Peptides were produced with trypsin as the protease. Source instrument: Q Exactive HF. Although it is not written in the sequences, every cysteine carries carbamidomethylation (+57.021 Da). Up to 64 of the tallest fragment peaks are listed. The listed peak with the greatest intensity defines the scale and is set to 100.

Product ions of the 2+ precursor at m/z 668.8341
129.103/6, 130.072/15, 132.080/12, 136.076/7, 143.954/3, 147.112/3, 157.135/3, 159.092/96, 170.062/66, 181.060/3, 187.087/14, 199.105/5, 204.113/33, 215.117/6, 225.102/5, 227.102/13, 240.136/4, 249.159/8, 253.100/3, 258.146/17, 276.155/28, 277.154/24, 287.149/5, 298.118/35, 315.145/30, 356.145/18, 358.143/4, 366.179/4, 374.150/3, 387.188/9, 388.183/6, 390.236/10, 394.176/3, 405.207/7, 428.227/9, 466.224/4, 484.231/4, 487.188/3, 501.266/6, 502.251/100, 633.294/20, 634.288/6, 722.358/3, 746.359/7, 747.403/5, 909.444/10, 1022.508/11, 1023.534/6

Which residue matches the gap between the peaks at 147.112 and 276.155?
They sit 129.043 apart, and that matches glutamate (E) (residue mass 129.043).

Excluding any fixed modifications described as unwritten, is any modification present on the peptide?
No, nothing to report.

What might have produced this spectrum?
WQLYLMPEEK, probability 99%

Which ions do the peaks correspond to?
y1 147.112, y2 276.155, y4 502.251, y5 633.294, y7 909.444, y8 1022.508, b2 315.145, b3 428.227, y1-H2O 129.103, y2-H2O 258.146, y3-H2O 387.188, y4-H2O 484.231, b2-NH3 298.118, a2 287.149, internal PE-CO 199.105, internal PE 227.102, internal LY-CO 249.159, internal LY 277.154, internal PEE 356.145, internal MPE 358.143, internal LYL 390.236, internal MPEE 487.188, imm(Y) 136.076, imm(W) 159.092